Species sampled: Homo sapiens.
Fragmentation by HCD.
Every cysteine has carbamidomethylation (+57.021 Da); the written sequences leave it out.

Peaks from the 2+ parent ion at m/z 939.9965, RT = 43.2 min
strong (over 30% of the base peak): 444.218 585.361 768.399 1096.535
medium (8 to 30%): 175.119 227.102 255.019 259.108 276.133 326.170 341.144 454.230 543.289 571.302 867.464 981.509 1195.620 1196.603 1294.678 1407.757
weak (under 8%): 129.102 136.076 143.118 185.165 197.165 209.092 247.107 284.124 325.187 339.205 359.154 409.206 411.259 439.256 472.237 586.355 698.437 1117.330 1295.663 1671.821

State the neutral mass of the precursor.
1877.978 Da, which is the difference m/z − 1.00728 multiplied by 2.

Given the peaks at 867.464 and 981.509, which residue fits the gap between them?
The difference is 114.045, which corresponds to asparagine (N), residue mass 114.043.

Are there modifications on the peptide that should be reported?
The answer is no.

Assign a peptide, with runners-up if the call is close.
GIDSVIVVDNVPQVGPDR (confidence 99%)

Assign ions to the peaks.
175.119 (y1); 444.218 (y4); 543.289 (y5); 768.399 (y7); 867.464 (y8); 981.509 (y9); 1096.535 (y10); 1195.620 (y11); 1294.678 (y12); 1407.757 (y13); 472.237 (b5); 454.230 (b5-H2O); 143.118 (a2); 325.187 (int VPQ)

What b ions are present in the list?
b5.